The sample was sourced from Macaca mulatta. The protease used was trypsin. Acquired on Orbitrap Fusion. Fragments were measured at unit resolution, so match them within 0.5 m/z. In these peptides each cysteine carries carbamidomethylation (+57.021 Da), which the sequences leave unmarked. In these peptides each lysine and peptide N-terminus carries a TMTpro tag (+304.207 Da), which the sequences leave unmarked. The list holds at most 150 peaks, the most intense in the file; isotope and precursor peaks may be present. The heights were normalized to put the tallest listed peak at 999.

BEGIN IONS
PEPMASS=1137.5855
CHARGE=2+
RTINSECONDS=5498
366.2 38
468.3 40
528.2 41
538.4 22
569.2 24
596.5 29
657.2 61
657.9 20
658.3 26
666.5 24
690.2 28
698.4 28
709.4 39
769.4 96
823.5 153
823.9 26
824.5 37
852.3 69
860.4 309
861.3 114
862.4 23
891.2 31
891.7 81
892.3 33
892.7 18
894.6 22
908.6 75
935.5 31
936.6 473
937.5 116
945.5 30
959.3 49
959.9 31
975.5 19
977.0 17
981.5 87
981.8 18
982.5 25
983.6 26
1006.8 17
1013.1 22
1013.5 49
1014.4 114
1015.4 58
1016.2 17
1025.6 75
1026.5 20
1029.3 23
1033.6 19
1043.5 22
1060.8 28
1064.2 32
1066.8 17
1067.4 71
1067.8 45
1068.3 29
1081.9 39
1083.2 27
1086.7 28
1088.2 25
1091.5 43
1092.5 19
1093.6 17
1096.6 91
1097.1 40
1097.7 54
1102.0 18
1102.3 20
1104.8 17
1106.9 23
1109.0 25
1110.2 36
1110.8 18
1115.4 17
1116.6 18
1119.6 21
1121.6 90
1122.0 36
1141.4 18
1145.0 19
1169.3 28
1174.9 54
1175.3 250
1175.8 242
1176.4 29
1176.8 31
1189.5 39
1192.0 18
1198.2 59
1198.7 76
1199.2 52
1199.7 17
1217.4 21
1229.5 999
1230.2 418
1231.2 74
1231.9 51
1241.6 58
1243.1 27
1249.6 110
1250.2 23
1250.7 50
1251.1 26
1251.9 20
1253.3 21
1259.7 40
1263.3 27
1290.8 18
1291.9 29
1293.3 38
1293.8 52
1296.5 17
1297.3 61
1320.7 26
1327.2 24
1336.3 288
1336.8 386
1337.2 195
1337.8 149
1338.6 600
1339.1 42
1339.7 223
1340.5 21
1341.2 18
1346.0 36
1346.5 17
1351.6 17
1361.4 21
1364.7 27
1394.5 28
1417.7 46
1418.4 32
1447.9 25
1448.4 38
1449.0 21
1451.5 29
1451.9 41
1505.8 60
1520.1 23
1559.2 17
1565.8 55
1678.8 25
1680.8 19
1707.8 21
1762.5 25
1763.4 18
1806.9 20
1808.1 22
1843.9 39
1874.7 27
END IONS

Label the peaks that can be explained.
769.4 [y(6)], 981.5 [y(8)], 1241.6 [y(10)], 1338.6 [y(11)], 1565.8 [y(13)], 1678.8 [y(14)], 468.3 [b(1)], 596.5 [b(2)], 709.4 [b(3)], 823.5 [b(4)], 936.6 [b(5)], 1293.8 [b(8)], 1505.8 [b(10)], 1320.7 [y(11)-18], 908.6 [a(5)], 937.5 [b(5) 13C]

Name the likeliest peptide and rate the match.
{"YQLNLPPYPDTACVYR": 0.99}

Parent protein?
NAD(P)H-hydrate epimerase (NAXE, A0A1D5Q3K1), residues 290 to 305; it is shared, with other genes numbering 1.

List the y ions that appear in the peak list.
y6, y8, y10, y11, y13 and y14.